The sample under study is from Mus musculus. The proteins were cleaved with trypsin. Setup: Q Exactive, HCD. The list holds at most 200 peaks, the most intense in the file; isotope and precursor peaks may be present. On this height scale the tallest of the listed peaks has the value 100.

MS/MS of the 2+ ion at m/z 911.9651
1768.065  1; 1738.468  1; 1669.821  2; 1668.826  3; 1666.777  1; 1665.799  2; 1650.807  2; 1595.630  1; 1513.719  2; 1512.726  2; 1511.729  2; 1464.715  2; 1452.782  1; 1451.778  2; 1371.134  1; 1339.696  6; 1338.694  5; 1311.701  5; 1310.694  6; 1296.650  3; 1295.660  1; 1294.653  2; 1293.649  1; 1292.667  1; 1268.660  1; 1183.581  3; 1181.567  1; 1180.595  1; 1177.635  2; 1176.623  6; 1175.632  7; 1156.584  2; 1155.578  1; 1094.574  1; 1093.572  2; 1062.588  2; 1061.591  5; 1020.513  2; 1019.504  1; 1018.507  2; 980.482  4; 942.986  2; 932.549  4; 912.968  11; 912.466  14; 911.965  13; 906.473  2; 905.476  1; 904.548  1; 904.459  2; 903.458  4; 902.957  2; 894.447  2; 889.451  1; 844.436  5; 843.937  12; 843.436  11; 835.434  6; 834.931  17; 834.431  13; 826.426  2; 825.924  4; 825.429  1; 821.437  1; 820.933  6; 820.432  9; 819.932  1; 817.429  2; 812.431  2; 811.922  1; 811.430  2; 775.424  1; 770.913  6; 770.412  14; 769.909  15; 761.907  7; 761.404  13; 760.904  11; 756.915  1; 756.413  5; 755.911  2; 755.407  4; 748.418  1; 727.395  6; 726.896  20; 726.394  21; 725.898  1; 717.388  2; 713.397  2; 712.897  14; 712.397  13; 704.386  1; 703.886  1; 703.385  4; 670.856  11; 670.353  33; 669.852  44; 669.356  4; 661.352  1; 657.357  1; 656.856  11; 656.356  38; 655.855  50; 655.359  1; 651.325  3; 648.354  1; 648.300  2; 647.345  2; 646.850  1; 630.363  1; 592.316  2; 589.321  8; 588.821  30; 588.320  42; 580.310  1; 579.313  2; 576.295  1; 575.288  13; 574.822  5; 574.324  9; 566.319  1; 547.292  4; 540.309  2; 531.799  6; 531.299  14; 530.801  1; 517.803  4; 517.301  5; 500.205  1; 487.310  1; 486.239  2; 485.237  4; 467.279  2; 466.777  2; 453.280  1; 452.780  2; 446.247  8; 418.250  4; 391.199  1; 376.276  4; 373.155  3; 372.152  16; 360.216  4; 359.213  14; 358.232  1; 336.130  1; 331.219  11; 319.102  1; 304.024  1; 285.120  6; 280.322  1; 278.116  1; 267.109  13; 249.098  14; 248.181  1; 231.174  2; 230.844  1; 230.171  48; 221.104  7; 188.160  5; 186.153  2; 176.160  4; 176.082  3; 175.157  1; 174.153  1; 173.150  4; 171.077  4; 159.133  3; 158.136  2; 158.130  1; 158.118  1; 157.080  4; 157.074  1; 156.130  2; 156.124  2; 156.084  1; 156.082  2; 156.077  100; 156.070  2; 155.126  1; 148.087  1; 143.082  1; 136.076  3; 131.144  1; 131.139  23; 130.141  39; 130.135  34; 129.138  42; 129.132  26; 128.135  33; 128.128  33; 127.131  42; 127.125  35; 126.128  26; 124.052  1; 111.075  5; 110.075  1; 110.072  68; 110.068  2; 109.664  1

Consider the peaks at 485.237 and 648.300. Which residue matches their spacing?
The match is tyrosine (Y): gap 163.063, residue mass 163.063.

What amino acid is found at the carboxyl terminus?
H, histidine.

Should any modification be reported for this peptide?
The answer is yes: a TMT 6/10/11-plex tag on the N-terminus and a TMT 6/10/11-plex tag on K4.

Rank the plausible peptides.
[+229.1629]-ESEK[+229.1629]ENYLSEH [almost certain, 99%]

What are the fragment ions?
156.08,y1
285.12,y2
372.15,y3
485.24,y4
648.30,y5
1464.72,y10
359.21,b1
446.25,b2
575.29,b3
932.55,b4
1061.59,b5
531.30,b5++
1175.63,b6
588.32,b6++
1338.69,b7
669.85,b7++
1451.78,b8
726.39,b8++
769.91,b9++
834.43,b10++
267.11,y2-H2O
579.31,b6-H2O++
717.39,b8-H2O++
760.90,b9-H2O++
825.43,b10-H2O++
825.92,b10-NH3++
331.22,a1
418.25,a2
547.29,a3
904.55,a4
1310.69,a7
902.96,precursor-H2O++
903.46,precursor-NH3++
911.97,precursor++
278.12,NY internal
391.20,NYL internal
487.31,EK[+229.1629] internal
703.39,SEK[+229.1629]E internal
110.07,imm. H
136.08,imm. Y
230.17,tag ion
126.13,reporter ion
127.13,reporter ion
127.13,reporter ion
128.13,reporter ion
128.14,reporter ion
129.13,reporter ion
129.14,reporter ion
130.14,reporter ion
130.14,reporter ion
131.14,reporter ion
131.14,reporter ion
111.08,imm. H 13C
231.17,tag ion 13C
360.22,b1 13C
373.16,y3 13C
486.24,y4 13C
531.80,b5++ 13C
576.30,b3 13C
588.82,b6++ 13C
589.32,b6++ 13C2
670.35,b7++ 13C
670.86,b7++ 13C2
704.39,SEK[+229.1629]E internal 13C
726.90,b8++ 13C
727.40,b8++ 13C2
761.40,b9-H2O++ 13C
761.91,b9-H2O++ 13C2
770.41,b9++ 13C
770.91,b9++ 13C2
826.43,b10-NH3++ 13C
834.93,b10++ 13C
835.43,b10++ 13C2
912.47,precursor++ 13C
912.97,precursor++ 13C2
1062.59,b5 13C
1311.70,a7 13C
1339.70,b7 13C
1452.78,b8 13C

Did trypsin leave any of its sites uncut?
1 in total, after K4.

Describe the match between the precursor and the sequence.
Theoretical m/z 911.9648; mass error +0.3 ppm.